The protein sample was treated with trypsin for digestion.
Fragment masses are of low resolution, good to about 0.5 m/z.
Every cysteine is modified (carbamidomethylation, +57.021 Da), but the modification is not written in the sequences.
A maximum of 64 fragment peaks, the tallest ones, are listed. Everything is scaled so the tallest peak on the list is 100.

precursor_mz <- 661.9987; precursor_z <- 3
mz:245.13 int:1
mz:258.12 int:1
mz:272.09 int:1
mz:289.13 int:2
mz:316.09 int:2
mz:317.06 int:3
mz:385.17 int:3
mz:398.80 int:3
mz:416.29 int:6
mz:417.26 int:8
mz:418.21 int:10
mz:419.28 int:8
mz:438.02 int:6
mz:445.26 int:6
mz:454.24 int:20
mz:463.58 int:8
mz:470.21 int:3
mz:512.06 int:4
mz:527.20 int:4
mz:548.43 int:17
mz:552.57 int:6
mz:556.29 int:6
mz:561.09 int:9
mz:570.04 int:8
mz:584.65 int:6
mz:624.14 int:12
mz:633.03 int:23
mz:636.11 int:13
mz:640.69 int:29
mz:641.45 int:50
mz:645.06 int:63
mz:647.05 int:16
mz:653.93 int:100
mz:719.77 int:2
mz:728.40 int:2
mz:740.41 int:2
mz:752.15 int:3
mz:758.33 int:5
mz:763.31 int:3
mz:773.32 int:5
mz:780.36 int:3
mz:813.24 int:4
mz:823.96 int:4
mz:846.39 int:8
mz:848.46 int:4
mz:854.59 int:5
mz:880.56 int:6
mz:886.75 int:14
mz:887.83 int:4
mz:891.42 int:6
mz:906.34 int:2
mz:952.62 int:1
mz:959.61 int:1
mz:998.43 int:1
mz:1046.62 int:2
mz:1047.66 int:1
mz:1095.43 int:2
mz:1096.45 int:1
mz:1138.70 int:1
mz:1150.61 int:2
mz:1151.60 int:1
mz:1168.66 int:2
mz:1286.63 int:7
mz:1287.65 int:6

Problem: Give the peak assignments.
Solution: 653.93 [b11-H2O++], 886.75 [y14++], 418.21 [y3], 561.09 [b10-H2O++], 846.39 [y6], 570.04 [b10++], 848.46 [b14++], 813.24 [y13++], 763.31 [y12++], 719.77 [b12++]

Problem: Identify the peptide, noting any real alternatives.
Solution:
  LVM[Oxidation]VRHGESLWNQENR - high, 99%